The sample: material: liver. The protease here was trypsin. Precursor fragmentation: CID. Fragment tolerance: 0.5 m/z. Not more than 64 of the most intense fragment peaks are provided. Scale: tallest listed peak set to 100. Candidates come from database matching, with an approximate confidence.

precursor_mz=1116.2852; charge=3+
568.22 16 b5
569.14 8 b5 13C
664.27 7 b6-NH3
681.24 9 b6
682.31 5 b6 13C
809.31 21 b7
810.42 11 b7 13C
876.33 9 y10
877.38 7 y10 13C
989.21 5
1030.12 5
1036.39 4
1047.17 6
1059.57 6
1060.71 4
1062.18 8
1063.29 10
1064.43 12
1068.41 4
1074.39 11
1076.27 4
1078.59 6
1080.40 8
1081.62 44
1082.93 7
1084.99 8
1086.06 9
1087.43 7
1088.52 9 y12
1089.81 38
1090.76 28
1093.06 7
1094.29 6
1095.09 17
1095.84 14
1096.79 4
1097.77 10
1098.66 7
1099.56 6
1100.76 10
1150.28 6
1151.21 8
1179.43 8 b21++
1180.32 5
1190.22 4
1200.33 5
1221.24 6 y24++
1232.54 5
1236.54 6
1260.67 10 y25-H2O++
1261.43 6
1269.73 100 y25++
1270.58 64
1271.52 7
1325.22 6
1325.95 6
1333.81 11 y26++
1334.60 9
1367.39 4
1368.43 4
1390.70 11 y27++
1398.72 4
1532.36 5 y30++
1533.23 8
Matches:
1. [Carbamidomethyl]-ILGNLLQPPNERPELPSGLYVLGLTGISGSGK, 0.35
Neutral mass: 3345.834 Da